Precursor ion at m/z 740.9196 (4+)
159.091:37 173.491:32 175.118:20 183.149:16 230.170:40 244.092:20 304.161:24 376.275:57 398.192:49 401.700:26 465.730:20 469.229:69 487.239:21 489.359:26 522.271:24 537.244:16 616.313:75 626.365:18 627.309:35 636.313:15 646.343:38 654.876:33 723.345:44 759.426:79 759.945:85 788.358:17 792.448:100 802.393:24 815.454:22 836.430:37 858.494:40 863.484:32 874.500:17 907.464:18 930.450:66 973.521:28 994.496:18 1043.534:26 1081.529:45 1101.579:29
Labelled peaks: 175.118 (y1); 304.161 (y2); 627.309 (y5); 626.365 (y9++); 654.876 (y10++); 759.945 (y12++); 646.343 (b3); 759.426 (b4); 858.494 (b5); 973.521 (b6); 1101.579 (b7); 815.454 (y13-H2O++); 230.170 (whole tag)
Peptide matches:
1. (+229.16)-K(+100.02)MGLVDQLVEPLGPGLK(+229.16)PPEER - probable, 90%
Modified residues: a TMT 6/10/11-plex tag on the N-terminus, succinylation on K1 and a TMT 6/10/11-plex tag on K17; Elemental formula: C127[13C]8H224N30[15N]2O39S; Calculated monoisotopic mass: 2959.6458 Da; Explained intensity: 34%; Backbone bonds with an ion: 11 of 21; Measured neutral mass: 2959.649 Da; Residues whose order the peaks leave open: K1-G3, L8-E10, P11-L12, P14-K17, P18-E20

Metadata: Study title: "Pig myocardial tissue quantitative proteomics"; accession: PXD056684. Sample from Sus scrofa domesticus. The sample: strain: Large White; material: myocardial tissue. The proteins underwent trypsin digestion. Acquisition: HCD on Orbitrap Fusion.